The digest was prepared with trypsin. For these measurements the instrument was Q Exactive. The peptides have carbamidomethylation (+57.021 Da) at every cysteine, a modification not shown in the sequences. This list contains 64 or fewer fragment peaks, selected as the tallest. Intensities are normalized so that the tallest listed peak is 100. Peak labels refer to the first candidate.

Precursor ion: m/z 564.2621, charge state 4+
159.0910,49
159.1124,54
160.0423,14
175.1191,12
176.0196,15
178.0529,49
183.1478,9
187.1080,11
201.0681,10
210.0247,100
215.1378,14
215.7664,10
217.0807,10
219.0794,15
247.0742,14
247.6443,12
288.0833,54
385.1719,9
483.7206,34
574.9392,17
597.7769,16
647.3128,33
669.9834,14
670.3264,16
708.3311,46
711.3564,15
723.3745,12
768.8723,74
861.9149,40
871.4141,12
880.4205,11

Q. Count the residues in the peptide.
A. 18 residues long.

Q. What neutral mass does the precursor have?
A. It is 2253.019 Da, since (m/z − 1.00728) × 4 gives that value.

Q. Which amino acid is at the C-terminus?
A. Residue: arginine (R).

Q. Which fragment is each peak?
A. 159.0910 = imm(W) | 175.1191 = y1 | 219.0794 = a2 | 247.0742 = b2 | 247.6443 = y3(2+) | 288.0833 = int(DGD) | 483.7206 = y7(2+) | 574.9392 = y13(3+) | 597.7769 = y9(2+) | 647.3128 = y10(2+) | 669.9834 = y16(3+) | 708.3311 = y17(3+) | 711.3564 = y11(2+) | 768.8723 = y12(2+) | 861.9149 = y13(2+)

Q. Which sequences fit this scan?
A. {"MDGDLWDKVLDENNDYRR": "99%"}

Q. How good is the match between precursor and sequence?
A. The deviation from the calculated m/z of 564.2603 is +3.2 ppm.

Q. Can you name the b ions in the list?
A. b2.

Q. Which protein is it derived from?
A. Clathrin heavy chain 2 (CHC2, Q0WLB5), residues 965 to 982.